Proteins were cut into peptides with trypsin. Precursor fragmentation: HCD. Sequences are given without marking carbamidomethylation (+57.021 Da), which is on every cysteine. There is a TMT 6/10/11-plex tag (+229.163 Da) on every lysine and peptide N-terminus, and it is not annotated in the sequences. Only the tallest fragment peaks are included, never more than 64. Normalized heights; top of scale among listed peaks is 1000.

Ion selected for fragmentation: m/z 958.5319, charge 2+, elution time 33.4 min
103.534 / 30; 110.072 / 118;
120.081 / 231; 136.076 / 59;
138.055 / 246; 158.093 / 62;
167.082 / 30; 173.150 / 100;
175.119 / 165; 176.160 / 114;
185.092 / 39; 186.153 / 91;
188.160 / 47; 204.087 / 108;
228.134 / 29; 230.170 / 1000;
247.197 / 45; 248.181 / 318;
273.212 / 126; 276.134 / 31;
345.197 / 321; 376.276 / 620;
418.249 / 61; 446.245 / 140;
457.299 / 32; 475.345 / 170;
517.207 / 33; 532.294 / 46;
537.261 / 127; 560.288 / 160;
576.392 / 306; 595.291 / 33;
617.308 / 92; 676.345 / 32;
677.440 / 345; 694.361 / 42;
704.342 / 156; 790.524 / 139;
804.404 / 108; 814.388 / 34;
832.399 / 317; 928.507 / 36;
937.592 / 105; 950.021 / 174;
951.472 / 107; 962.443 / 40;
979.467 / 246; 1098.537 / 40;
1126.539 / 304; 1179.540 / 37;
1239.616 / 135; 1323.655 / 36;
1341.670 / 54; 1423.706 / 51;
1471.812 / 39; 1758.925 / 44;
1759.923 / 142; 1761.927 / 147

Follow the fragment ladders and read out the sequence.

A neutral mass of 1915.049 Da follows from the precursor at m/z 958.5319 with charge 2+.

The y series goes from the C-terminus, and its starting value is water plus a proton (19.018):
y1 376.276: +357.258 = K(+229.16)
y2 475.345: +99.069 = V
y3 576.392: +101.047 = T
y4 677.440: +101.048 = T
y5 790.524: +113.084 = L/I
y6 937.592: +147.068 = F
The gap from the last y ion to the whole peptide (MH+) is 978.46, which corresponds to a gap, left open

The b series is read from the N-terminus and starts from a proton (1.007):
b1 345.197: +344.190 = D with the terminal +229.16
b2 446.245: +101.048 = T
b3 560.288: +114.043 = N
b4 617.308: +57.020 = G
b5 704.342: +87.034 = S
b6 832.399: +128.057 = Q
b7 979.467: +147.068 = F
b8 1126.539: +147.072 = F
b9 1239.616: +113.077 = L/I

Match: DTNGSQFFITTVK, calculated mass 1915.046 Da. The steps do not tell L from I, so the letters chosen there are not shown by the ladders.

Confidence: 0.99
Matched peaks: {"120.08": "imm F", "230.17": "tag ion", "276.13": "int QF", "345.20": "b1", "376.28": "y1", "418.25": "a2", "446.25": "b2", "475.35": "y2", "532.29": "a3", "560.29": "b3", "576.39": "y3", "617.31": "b4", "676.35": "a5", "677.44": "y4", "704.34": "b5", "790.52": "y5", "804.40": "a6", "814.39": "b6-H2O", "832.40": "b6", "937.59": "y6", "950.02": "precursor-NH3++", "951.47": "a7", "962.44": "b7-NH3", "979.47": "b7", "1098.54": "a8", "1126.54": "b8", "1239.62": "b9", "1423.71": "b11-H2O"}